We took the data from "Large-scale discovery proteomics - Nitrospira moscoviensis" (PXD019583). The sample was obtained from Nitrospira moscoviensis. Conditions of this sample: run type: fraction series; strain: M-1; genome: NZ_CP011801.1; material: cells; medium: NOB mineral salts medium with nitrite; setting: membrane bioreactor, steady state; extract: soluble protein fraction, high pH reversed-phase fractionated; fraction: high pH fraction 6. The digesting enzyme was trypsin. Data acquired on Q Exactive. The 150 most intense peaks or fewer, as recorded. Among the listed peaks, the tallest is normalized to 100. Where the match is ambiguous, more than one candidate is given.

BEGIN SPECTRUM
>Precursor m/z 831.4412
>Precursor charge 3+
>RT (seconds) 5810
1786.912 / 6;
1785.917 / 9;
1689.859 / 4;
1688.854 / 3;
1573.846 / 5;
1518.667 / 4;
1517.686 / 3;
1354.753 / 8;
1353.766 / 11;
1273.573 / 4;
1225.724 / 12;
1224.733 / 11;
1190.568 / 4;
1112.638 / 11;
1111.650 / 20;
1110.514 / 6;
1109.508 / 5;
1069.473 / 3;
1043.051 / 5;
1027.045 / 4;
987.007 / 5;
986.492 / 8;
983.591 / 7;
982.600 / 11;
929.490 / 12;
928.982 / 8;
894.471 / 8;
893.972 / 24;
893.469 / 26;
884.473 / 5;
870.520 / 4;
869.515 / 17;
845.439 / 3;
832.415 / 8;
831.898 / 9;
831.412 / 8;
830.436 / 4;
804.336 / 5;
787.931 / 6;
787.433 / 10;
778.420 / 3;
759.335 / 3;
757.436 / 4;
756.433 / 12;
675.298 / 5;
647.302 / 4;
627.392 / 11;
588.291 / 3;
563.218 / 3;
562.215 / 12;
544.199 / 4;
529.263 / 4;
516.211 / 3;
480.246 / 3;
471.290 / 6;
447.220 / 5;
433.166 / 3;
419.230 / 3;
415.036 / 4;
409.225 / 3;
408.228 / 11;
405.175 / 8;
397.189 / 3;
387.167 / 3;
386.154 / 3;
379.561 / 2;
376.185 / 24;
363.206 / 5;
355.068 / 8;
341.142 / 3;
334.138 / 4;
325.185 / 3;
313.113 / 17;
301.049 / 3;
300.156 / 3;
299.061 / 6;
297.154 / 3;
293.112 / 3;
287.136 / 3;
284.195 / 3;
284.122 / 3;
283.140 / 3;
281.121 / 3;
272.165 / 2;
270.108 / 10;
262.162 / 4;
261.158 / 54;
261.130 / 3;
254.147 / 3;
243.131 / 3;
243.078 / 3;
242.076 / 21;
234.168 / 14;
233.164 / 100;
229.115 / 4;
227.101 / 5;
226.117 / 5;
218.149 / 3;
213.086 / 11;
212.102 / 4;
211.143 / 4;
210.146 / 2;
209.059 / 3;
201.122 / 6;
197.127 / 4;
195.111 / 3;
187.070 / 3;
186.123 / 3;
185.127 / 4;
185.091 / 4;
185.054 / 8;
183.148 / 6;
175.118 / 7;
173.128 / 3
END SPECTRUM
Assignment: FIFIDAPDGYEIELIERPAGVK
Chance of being right: 0.99
Other possibilities: n/a
Mods: none
Formula: C117H178N26O34
Bonds covered: 15 of 21
Source protein: Putative lactoylglutathione lyase (NITMOv2_0524, A0A0K2G7Q7)
Residues the ladder does not order: F1-I2, G9-Y10, P18-K22
What each peak is: 185.091 -> internal PD-CO, 187.070 -> internal DA, 201.122 -> internal ID-CO, 213.086 -> internal PD, 226.117 -> internal PAG, 229.115 -> internal ID, 233.164 -> a2, 234.168 -> a2 iso1, 243.131 -> internal EI, 261.158 -> b2, 262.162 -> b2 iso1, 270.108 -> internal PDG, 284.122 -> internal DAP, 293.112 -> internal YE, 300.156 -> internal IDA, 325.185 -> internal PAGV, 341.142 -> internal APDG, 376.185 -> internal FID, 408.228 -> b3, 447.220 -> internal FIDA, 471.290 -> y5, 562.215 -> internal PDGYE, 563.218 -> internal PDGYE iso1, 627.392 -> y6, 675.298 -> internal PDGYEI, 756.433 -> y7, 757.436 -> y7 iso1, 778.420 -> y14-H2O^2+, 787.433 -> y14^2+, 787.931 -> y14^2+ iso1, 869.515 -> y8, 870.520 -> y8 iso1, 884.473 -> y16-H2O^2+, 893.469 -> y16^2+, 893.972 -> y16^2+ iso1, 894.471 -> y16^2+ iso2, 928.982 -> y17^2+, 929.490 -> y17^2+ iso1, 982.600 -> y9, 986.492 -> y18^2+, 1043.051 -> y19^2+, 1111.650 -> y10, 1224.733 -> y11, 1353.766 -> y12, 1573.846 -> y14, 1688.854 -> y15, 1689.859 -> y15 iso1, 1785.917 -> y16, 1786.912 -> y16 iso1